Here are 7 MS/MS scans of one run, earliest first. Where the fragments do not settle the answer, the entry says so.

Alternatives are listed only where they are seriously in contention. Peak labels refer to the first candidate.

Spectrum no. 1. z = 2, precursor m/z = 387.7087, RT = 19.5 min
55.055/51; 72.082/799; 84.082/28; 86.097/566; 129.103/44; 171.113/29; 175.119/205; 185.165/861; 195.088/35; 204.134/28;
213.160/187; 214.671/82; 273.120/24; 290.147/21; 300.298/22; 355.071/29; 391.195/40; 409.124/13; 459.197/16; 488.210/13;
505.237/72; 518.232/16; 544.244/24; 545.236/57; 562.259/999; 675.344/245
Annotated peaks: y1 +R (175.12), y5 (505.24), y6 +G (562.26), y7 +I (675.34), b2 +VI (213.16), y5-NH3 (488.21), y6-H2O (544.24), y6-NH3 (545.24), y6-NH3 2+ (273.12), a2 (185.17), IG internal (171.11), imm. V (72.08), imm. L/I (86.10)
ID: VIGADGSR
Reliability: fair
Could also be: none found

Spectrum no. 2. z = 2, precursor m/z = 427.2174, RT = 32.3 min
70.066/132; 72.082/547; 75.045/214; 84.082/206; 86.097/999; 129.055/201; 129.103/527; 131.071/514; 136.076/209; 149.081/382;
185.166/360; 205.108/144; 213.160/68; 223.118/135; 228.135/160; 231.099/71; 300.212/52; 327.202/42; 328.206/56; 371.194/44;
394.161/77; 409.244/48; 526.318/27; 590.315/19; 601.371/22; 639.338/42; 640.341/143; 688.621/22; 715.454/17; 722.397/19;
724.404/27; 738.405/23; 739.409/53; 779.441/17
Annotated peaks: no assignments
ID: no confident match

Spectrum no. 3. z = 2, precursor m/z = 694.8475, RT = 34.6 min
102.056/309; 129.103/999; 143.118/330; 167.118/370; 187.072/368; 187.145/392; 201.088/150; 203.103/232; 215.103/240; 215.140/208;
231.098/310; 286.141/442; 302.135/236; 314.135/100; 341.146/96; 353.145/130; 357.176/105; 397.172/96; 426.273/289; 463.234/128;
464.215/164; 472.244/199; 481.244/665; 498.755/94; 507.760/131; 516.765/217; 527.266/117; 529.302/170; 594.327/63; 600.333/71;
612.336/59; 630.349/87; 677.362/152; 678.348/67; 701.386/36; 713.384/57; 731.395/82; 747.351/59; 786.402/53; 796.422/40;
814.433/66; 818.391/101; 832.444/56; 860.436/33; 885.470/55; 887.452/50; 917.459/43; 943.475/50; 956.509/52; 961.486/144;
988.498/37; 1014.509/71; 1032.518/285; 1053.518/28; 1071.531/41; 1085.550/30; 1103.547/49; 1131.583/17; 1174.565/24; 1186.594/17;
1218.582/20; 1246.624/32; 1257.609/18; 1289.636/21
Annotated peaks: y6 (747.35), y7 +A (818.39), y8 +V (917.46), y11 +DEK (1289.64), b2 +VD (215.10), b4 +EK (472.24), y1-H2O (129.10), imm. E (102.06)
ID: VDEKVAEEVDQK
Reliability: speculative
Could also be: none found

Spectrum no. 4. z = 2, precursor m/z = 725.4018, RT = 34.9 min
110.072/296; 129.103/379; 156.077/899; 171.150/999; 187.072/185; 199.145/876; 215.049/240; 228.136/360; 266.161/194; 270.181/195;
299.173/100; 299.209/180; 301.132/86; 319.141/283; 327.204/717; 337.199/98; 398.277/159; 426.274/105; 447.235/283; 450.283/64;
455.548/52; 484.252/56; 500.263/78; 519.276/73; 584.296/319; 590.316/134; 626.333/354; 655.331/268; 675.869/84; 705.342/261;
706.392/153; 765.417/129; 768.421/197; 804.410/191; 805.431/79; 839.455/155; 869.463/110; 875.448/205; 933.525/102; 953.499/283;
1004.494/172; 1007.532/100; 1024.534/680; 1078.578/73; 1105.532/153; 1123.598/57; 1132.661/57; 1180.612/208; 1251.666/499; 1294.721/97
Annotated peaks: no assignments
ID: no confident match

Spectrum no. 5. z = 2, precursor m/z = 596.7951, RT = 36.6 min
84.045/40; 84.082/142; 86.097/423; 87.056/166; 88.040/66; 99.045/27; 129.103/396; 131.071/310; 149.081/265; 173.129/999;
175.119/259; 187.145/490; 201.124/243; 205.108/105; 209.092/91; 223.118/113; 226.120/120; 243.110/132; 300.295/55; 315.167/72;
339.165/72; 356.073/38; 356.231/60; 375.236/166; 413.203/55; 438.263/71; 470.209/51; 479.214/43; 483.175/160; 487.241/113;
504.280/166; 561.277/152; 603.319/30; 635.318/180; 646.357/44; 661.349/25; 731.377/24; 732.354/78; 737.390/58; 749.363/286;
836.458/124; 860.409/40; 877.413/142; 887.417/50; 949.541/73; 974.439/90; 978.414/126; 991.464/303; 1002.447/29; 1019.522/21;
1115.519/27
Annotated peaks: no assignments
ID: no reliable match

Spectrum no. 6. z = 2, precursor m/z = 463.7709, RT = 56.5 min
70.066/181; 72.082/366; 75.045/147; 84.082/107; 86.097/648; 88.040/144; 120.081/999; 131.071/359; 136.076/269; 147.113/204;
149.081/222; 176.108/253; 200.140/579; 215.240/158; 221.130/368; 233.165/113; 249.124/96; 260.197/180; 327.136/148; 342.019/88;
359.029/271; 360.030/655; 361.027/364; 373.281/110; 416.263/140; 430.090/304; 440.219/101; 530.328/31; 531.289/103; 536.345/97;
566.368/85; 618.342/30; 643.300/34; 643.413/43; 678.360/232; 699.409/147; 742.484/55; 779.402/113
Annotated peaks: y1 +K (147.11), y2 +L (260.20), y3 +I (373.28), y4 +Y (536.35), y5 +Y (699.41), a2 (200.14), LYY internal (440.22), imm. K-NH3 (84.08), imm. L/I (86.10), imm. Y (136.08)
ID: NLYYILK
Reliability: good
Could also be: none found
Theoretical neutral mass: 925.5273 Da
Precursor mass error: -0.1 ppm
Likely interfering peptide: FTFDLQR (2+), giving b2 (249.12), y3 (416.26), y4 (531.29), y5 (678.36), y6 (779.40)

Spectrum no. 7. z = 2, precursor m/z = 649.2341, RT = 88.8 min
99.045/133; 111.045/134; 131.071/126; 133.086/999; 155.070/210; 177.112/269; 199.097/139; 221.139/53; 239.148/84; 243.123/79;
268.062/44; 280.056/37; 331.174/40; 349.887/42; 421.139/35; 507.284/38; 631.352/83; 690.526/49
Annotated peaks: no assignments
ID: no reliable match

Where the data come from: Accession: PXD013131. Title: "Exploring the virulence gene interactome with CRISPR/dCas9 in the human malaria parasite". The sample analysed here came from Plasmodium falciparum 3D7. The study identifies proteins associated with var virulence gene regulatory elements in Plasmodium falciparum by targeting a tagged, catalytically inactive Cas9 to var promoters or introns, cross-linking, and immunoprecipitating chromatin for label-free proteomics. A non-targeted dCas9 strain served as background control, with replicate immunoprecipitations per strain. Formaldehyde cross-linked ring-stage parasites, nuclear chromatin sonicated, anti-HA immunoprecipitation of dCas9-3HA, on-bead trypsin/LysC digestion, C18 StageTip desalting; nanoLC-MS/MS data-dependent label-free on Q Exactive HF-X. The sample: strain: 3D7. Peptides were generated by digestion with trypsin. Measured on Q Exactive HF-X (HCD).